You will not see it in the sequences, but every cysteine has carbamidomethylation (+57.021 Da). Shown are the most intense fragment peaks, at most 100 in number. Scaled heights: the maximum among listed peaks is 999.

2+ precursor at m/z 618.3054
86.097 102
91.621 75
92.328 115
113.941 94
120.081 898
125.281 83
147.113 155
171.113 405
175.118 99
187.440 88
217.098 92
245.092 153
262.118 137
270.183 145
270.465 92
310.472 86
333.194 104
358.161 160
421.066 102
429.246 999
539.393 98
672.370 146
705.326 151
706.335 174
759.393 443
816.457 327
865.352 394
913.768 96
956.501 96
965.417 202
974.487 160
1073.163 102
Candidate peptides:
- FNSQSTAAPGQK | fairly confident, 90%
Modifications: none; Chemical formula: C52H82N16O19; Theoretical neutral mass: 1234.5942 Da; Error: +1.6 ppm; Explained intensity: 47%; Protein's organism: Mus musculus; Observed mass: 1234.596 Da
Fragment annotation: {"imm. F": 120.081, "y1": 147.113, "b2-NH3": 245.092, "b2": 262.118, "y4": 429.246, "y7": 672.370, "y8": 759.393, "y10": 974.487}

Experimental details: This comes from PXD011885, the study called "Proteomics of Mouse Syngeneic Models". Organism: Mus musculus. Sample conditions: strain: LLCsr; tumor type: lung cancer; extract: membrane-enriched fraction. Enzyme: trypsin. Measured on Q Exactive (HCD).